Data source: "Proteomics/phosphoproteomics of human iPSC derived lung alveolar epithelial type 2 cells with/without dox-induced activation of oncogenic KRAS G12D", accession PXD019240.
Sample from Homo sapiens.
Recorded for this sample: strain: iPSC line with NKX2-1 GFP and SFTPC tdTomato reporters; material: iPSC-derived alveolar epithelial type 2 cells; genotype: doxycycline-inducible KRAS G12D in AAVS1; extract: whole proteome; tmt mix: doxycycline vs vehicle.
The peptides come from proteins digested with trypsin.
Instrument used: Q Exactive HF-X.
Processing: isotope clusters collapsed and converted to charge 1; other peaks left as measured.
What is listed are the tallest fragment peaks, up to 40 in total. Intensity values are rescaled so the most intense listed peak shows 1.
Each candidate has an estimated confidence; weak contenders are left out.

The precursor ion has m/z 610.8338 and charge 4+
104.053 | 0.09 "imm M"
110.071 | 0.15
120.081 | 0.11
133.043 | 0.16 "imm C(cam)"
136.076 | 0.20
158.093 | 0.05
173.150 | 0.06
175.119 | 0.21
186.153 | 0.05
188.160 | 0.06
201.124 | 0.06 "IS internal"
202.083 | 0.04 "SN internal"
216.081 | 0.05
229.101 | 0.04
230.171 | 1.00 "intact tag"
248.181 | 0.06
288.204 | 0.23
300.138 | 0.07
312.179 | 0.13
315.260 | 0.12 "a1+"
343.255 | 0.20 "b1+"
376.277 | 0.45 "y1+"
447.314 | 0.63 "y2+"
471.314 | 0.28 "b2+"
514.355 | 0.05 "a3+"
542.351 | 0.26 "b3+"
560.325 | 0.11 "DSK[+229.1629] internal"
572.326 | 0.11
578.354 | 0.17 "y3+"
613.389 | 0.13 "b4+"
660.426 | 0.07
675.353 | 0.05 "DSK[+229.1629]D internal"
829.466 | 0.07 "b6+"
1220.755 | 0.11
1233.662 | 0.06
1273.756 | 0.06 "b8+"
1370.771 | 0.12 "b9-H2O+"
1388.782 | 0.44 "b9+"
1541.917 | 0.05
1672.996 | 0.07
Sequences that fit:
  [+229.1629]-IQAATDSK[+229.1629]DISNC[+57.0215]MAK[+229.1629] (confident, 99%)
Elemental formula: C94[13C]12H181N24[15N]3O33S2; Precursor error: -0.4 ppm; Explained intensity: 70%; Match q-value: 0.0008; Source protein: Cell surface hyaluronidase CEMIP2 (CEMIP2, Q9UHN6)